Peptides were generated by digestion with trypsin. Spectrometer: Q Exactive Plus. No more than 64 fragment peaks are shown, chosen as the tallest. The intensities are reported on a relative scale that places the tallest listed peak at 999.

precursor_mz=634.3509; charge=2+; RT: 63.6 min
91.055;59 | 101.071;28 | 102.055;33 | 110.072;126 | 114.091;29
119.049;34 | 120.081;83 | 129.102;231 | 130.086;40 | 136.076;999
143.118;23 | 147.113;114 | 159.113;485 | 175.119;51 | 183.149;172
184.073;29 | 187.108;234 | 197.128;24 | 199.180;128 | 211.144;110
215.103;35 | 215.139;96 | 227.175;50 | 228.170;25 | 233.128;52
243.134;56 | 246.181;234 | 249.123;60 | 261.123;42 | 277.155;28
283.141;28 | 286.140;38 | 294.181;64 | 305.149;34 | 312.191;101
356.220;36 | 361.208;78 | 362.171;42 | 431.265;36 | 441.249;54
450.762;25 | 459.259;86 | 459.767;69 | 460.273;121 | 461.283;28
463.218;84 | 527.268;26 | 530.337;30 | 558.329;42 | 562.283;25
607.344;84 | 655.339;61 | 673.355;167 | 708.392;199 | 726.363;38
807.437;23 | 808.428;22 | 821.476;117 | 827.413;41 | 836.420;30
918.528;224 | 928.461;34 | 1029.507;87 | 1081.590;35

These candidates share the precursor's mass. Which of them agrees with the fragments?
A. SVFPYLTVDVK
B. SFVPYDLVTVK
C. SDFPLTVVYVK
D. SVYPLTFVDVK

D; SVYPLTFVDVK. Looking at matched b and y ions, we get 7 for A, 2 for B, 2 for C and 12 for D.

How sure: high
Ions assigned:
136.08	immonium Y
159.11	a2
187.11	b2
246.18	y2
129.10	y1-H2O
918.53	y8
708.39	y6
183.15	PL-CO internal
673.36	PLTFVD internal
460.27	y4
821.48	y7
147.11	y1
211.14	PL internal
312.19	PLT internal
215.14	LT internal
459.26	PLTF internal
463.22	TFVD internal
607.34	y5
120.08	immonium F
361.21	y3
459.77	y8²⁺
294.18	PLT-H2O internal
249.12	TF internal
233.13	YP-CO internal
261.12	YP internal
558.33	PLTFV internal
362.17	FVD internal
130.09	y1-NH3
215.10	VD internal
1081.59	y9
228.17	y2-H2O
450.76	y8-H2O²⁺
197.13	LT-H2O internal
808.43	b7